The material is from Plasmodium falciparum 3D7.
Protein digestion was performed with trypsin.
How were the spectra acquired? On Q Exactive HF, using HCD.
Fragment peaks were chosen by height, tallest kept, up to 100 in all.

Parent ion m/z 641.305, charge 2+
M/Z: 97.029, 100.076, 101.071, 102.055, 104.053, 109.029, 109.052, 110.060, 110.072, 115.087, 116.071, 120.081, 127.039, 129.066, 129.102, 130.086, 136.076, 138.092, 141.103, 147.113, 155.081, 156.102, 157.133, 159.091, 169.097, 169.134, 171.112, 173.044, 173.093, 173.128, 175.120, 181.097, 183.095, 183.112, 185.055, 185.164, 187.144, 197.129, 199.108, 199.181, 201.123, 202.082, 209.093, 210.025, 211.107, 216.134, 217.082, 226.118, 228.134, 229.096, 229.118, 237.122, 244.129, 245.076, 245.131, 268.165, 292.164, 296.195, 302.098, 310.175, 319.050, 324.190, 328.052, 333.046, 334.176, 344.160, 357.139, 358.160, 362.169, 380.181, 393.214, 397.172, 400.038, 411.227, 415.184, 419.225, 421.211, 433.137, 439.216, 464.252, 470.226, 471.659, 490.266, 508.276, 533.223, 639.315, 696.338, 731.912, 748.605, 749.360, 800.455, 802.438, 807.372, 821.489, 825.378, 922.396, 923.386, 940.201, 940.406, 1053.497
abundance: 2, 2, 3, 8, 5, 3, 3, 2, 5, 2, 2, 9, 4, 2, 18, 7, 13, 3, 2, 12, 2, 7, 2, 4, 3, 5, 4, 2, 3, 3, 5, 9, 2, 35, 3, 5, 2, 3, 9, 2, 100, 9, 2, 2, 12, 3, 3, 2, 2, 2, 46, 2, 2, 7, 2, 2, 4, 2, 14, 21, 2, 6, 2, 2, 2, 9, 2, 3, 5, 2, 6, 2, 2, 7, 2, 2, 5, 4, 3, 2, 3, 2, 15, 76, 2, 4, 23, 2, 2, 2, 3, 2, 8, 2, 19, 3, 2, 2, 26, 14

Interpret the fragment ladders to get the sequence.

Neutral mass 1280.595 Da (precursor m/z 641.305, 2+).

We read the y series from the C-terminus, starting from water plus a proton (19.018):
y1 147.113: +128.095 = K
y2 310.175: +163.062 = Y
y3 411.227: +101.052 = T
y4 508.276: +97.049 = P
y5 639.315: +131.039 = M
y6 696.338: +57.023 = G
y7 825.378: +129.040 = E
y8 940.406: +115.028 = D
y9 1053.497: +113.091 = L/I
Final y -> MH+: 228.11 = perhaps D + L/I, or E + V, or M + P, or N + N (order unknown)

The steps fix {228.11}LDEGMPTYK, where a mass stands for residues that they leave open. Each L may be isoleucine.

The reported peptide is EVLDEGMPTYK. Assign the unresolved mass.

228.11 Da is EV, whose residues add up to 228.111.
Calculated mass 1280.596 Da; observed 1280.595 Da.

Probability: 99%
Assigned peaks: a1 at 102.055, M immonium at 104.053, y1-H2O at 129.102, y1-NH3 at 130.086, Y immonium at 136.076, y1 at 147.113, int. PT-CO at 171.112, int. PT-H2O at 181.097, int. PT at 199.108, a2 at 201.123, b2-H2O at 211.107, int. DE-CO at 217.082, b2 at 229.118, int. DE at 245.076, y2-H2O at 292.164, int. DEG at 302.098, y2 at 310.175, b3-H2O at 324.190, int. PTY-H2O at 344.160, int. LDE at 358.160, int. PTY at 362.169, y3-H2O at 393.214, y3 at 411.227, int. LDEG at 415.184, int. DEGM at 433.137, b4-H2O at 439.216, y4-H2O at 490.266, y4 at 508.276, y5 at 639.315, y6 at 696.338, y7-H2O at 807.372, y7 at 825.378, y8-H2O at 922.396, y8-NH3 at 923.386, y8 at 940.406, y9 at 1053.497